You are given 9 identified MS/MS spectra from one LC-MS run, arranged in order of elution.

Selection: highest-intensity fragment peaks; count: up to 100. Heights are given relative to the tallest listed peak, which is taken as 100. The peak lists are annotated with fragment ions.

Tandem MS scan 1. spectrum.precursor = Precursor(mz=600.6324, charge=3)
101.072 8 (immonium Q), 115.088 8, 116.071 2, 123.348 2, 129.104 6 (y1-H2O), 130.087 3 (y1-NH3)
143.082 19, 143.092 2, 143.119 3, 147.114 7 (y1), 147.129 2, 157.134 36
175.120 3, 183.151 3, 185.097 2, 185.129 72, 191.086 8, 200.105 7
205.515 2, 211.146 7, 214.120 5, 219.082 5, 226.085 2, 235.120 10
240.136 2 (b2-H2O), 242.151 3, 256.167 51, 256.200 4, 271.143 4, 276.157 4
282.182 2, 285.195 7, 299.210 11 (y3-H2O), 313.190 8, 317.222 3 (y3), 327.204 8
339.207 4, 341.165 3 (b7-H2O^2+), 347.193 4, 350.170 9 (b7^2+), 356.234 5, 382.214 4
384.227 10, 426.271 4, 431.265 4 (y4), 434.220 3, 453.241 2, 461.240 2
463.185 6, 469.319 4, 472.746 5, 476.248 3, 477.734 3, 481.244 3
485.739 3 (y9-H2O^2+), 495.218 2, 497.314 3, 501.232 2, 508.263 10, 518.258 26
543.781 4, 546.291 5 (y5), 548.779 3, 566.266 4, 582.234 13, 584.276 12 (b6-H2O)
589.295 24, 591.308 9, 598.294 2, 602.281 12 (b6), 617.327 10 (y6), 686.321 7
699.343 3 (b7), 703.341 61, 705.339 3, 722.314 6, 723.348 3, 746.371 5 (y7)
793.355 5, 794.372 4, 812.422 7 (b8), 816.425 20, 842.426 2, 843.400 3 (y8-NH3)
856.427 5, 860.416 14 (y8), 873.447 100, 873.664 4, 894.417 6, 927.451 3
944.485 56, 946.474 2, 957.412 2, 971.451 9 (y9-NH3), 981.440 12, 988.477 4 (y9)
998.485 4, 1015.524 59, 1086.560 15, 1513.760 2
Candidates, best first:
1. EKGTDAPIQNEADNGLK, strong, 90%
Error: +3.1 ppm
Matched intensity: 15%
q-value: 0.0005
Order not shown by the fragments: E1-A6, G15-L16
Looks chimeric with: LAAAGLNAGNAEK, charge 2, m/z 600.32; its peaks: 185.129: b2; 256.167: b3; 276.157: y2; 327.204: b4; 347.193: y3; 384.227: b5; 461.240: y4; 497.314: b6; 518.258: y5; 589.295: y6; 703.341: y7; 816.425: y8; 873.447: y9; 944.485: y10; 1015.524: y11; 1086.560: y12

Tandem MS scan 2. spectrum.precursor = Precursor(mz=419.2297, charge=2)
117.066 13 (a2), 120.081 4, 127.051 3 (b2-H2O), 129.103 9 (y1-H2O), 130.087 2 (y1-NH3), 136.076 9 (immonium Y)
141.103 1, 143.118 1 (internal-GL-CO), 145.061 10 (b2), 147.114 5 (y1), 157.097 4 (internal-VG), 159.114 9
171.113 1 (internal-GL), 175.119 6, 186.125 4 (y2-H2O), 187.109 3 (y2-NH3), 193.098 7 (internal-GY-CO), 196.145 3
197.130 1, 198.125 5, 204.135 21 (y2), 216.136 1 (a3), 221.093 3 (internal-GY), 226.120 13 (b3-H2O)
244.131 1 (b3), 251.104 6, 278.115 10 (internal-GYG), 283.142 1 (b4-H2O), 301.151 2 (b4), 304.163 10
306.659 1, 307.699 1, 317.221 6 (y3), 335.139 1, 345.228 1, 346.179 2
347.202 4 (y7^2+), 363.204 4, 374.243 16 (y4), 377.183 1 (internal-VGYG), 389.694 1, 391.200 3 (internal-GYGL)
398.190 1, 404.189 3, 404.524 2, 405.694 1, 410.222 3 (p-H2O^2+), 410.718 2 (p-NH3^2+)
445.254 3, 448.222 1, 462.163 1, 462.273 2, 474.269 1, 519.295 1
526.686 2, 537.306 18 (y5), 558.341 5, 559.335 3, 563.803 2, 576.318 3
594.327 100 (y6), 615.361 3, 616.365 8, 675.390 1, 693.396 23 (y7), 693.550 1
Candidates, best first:
1. GSVGYGLGK, very strong, 99%
Error: +6.7 ppm
Matched intensity: 75%
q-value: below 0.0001
Order not shown by the fragments: G1-S2

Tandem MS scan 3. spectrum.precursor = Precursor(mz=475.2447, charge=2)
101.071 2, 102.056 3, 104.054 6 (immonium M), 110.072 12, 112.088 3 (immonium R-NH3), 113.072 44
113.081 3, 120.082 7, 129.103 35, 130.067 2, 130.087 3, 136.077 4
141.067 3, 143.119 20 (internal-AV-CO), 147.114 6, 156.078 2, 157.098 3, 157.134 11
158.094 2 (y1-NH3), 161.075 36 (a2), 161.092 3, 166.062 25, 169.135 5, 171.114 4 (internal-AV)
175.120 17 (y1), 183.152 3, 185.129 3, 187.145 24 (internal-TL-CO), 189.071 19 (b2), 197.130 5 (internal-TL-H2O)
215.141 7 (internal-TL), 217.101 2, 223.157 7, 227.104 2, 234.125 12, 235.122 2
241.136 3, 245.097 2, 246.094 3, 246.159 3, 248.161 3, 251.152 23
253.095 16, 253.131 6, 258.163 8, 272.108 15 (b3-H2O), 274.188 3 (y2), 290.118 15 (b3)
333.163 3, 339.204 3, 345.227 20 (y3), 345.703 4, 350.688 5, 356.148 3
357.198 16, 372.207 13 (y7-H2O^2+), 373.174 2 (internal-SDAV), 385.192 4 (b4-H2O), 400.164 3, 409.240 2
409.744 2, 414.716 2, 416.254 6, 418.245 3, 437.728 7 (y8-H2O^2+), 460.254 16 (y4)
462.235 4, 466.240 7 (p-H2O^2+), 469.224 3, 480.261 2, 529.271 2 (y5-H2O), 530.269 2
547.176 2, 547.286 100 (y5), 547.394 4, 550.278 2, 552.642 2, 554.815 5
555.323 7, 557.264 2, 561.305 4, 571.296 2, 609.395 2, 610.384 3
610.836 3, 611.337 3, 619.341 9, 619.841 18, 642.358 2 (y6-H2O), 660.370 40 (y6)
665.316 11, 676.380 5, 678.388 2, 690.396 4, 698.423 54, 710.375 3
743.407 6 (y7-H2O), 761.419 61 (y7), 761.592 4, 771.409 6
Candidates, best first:
1. GMTLSDAVR, very strong, 99%
Error: +5.2 ppm
Matched intensity: 48%
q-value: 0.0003
Order not shown by the fragments: G1-M2

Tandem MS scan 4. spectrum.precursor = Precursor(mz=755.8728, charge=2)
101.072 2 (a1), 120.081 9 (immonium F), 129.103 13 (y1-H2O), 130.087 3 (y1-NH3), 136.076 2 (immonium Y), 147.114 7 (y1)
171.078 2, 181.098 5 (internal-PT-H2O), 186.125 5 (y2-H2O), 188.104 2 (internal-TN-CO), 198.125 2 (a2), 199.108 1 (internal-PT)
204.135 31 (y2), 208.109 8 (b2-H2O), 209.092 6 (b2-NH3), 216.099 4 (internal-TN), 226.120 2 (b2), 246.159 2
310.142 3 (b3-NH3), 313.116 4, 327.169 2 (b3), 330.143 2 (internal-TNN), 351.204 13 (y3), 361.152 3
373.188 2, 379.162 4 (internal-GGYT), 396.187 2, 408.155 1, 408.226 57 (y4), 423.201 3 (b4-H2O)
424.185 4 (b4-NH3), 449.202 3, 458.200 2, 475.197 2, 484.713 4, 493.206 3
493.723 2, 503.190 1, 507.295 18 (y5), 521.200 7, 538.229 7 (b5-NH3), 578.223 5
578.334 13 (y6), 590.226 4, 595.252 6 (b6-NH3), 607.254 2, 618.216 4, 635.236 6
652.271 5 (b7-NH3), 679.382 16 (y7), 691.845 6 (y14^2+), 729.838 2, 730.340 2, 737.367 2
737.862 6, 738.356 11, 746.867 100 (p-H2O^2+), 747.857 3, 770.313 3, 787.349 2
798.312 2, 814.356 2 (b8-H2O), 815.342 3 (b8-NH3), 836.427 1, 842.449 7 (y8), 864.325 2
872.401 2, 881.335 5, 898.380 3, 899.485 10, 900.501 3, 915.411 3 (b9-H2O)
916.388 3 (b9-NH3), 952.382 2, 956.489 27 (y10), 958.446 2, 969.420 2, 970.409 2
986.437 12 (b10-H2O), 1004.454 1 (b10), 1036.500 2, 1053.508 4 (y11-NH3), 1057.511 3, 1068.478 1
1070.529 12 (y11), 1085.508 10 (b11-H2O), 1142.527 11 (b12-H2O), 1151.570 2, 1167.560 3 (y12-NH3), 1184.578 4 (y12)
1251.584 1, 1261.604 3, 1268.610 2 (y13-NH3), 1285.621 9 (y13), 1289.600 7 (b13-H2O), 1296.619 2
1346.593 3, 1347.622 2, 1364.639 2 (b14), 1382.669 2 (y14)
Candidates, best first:
1. QPTNNGGYTAVGFGK, very strong, 99%
Error: +6.5 ppm
Matched intensity: 77%
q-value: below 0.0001
Order not shown by the fragments: none

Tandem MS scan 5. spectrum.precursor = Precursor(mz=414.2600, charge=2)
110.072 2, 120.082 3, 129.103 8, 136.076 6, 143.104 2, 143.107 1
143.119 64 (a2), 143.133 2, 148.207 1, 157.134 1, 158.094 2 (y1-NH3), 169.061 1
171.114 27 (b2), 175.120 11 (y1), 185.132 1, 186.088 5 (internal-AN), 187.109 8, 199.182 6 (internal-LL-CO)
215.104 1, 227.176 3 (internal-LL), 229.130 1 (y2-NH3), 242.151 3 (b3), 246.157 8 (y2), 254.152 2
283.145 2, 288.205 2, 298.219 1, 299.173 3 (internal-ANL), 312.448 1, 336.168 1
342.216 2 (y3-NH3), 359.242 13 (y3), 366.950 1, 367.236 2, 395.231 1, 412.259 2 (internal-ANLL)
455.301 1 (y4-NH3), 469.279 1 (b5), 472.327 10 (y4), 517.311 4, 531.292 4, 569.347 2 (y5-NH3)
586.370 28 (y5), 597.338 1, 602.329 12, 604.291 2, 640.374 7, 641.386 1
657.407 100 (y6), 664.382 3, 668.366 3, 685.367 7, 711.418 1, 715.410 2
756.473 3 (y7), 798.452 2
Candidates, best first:
1. AVANLLAR, very strong, 99%
Error: +3.6 ppm
Matched intensity: 75%
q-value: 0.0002
Order not shown by the fragments: none

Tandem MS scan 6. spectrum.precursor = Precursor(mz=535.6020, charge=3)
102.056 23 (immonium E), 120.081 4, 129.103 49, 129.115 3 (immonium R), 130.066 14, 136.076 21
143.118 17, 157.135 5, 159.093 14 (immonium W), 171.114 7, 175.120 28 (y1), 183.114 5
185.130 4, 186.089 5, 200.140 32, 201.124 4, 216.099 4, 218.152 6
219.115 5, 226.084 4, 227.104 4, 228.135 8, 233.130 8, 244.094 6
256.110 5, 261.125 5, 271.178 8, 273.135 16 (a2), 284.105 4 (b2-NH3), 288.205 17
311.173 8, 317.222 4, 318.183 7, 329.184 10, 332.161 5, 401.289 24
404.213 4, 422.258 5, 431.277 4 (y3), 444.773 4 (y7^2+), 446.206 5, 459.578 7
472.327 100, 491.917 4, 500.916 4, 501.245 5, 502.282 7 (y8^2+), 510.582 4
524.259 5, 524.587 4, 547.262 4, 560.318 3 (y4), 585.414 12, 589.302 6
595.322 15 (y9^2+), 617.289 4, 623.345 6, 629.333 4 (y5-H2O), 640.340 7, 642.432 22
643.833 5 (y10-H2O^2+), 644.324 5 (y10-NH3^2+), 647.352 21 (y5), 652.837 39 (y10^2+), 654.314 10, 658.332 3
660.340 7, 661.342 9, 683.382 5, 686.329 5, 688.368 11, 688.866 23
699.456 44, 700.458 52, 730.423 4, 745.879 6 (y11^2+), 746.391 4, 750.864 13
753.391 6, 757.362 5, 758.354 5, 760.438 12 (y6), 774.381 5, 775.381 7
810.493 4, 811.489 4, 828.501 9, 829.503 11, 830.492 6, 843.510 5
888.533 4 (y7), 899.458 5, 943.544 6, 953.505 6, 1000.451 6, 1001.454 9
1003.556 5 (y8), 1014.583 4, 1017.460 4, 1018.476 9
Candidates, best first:
1. NWDWDKLSEQKR, very strong, 99%
Error: +6.1 ppm
Matched intensity: 21%
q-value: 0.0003
Order not shown by the fragments: Q10-K11
Looks chimeric with: AKEPYANEGGIAILR, charge 3, m/z 534.63; its peaks: 200.140: b2; 288.205: y2; 329.184: b3; 401.289: y3; 472.327: y4; 585.414: y5; 589.302: b5; 642.432: y6; 660.340: b6; 699.456: y7; 774.381: b7; 828.501: y8

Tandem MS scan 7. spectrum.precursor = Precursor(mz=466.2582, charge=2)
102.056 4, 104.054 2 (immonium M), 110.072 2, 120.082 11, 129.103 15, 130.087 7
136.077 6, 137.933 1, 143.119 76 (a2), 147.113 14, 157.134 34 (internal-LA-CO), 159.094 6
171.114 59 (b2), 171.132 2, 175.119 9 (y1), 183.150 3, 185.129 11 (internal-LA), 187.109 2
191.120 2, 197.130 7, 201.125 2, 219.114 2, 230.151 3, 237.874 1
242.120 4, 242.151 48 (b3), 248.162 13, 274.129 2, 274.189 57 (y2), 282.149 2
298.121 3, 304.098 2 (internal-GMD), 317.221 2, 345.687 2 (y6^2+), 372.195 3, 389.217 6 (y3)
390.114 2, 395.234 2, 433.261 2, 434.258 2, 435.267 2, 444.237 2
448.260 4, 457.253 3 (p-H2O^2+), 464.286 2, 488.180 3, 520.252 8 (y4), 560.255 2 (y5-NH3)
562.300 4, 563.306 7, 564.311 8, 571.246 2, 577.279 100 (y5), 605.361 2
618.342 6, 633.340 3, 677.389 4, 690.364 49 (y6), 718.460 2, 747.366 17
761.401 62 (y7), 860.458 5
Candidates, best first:
1. GLALGMDVR, very strong, 99%
Error: +6.6 ppm
Matched intensity: 73%
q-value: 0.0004
Order not shown by the fragments: G1-L2

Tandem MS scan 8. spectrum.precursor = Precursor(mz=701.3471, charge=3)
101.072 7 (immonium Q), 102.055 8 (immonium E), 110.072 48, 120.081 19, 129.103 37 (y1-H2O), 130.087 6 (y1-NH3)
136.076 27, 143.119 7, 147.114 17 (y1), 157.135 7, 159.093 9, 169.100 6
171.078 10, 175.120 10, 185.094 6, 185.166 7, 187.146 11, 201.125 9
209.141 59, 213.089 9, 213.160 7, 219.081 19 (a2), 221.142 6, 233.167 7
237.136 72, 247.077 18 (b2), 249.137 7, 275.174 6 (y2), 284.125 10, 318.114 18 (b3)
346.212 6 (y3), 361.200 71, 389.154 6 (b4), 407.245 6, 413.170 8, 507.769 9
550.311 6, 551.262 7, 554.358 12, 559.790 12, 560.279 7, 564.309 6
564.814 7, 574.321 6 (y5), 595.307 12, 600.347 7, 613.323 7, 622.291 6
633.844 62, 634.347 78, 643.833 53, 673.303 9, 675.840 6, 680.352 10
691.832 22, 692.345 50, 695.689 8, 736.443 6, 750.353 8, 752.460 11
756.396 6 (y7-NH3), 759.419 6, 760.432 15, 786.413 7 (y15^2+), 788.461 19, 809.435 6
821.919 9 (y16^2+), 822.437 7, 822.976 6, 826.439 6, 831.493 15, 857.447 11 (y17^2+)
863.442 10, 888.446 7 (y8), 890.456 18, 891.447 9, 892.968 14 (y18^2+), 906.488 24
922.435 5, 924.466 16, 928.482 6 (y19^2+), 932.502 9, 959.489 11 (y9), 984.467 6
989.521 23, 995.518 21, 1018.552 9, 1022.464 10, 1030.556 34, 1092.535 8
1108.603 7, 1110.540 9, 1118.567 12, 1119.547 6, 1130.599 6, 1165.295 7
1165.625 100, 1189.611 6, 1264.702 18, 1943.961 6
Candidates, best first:
1. DMAAAADKAGQLADQAVEAQK, strong, 90%
Error: +4.0 ppm
Matched intensity: 15%
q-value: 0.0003
Order not shown by the fragments: D1-M2, D7-L12, D14-A16, V17-E18
Looks chimeric with: HVGLSGDVVYTVR, charge 2, m/z 701.38; its peaks: 175.120: y1; 237.136: b2; 407.245: b4; 736.443: y6; 995.518: y9; 1108.603: y10; 1165.625: y11; 1264.702: y12

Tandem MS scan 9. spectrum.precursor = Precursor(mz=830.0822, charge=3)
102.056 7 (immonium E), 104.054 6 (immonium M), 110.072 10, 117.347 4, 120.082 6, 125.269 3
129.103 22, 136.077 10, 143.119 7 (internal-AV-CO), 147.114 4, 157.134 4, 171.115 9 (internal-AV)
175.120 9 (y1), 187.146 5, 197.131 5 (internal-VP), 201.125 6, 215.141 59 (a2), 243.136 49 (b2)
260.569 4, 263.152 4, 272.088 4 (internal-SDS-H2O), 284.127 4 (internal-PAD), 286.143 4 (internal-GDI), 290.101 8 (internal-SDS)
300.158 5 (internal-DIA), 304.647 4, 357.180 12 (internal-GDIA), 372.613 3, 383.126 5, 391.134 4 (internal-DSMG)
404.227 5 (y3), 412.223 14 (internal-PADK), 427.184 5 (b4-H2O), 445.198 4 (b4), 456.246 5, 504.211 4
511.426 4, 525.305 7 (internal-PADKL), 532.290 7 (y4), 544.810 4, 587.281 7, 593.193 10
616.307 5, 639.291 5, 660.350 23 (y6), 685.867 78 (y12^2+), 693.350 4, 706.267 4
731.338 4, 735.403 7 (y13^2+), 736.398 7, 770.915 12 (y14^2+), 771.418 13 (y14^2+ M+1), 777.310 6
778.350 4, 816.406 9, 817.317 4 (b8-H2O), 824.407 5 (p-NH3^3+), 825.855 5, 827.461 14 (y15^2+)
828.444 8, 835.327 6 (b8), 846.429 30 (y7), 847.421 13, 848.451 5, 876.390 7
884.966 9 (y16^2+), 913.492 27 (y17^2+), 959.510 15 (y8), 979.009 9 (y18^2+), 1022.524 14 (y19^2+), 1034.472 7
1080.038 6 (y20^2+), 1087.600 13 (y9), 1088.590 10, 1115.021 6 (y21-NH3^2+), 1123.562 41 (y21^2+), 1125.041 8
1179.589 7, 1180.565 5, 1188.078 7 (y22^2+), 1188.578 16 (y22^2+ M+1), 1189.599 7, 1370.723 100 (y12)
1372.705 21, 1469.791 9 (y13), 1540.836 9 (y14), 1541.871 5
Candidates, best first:
1. IESDSMGDIAVPADKLWGAQTQR, very strong, 99%
Error: +7.4 ppm
Matched intensity: 71%
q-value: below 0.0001
Order not shown by the fragments: P12-D14, G18-A19, T21-Q22

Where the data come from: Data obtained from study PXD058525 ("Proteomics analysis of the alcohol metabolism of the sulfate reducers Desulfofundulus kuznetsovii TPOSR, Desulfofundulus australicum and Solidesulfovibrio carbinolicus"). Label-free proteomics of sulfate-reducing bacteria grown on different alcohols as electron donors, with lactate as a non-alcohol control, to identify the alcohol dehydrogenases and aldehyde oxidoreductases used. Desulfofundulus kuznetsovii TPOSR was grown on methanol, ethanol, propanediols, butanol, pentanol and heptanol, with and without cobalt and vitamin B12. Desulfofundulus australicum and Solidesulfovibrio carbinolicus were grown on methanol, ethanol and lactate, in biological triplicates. Experimental condition: material: cells; genotype: wild type; treatment: electron donor: methanol; dose: 20 mM; medium: sulfate basal medium with cobalt and vitamin B12; time: mid-exponential phase. The proteins were cleaved with trypsin. Precursors were fragmented using HCD; instrument: Orbitrap Exploris 480.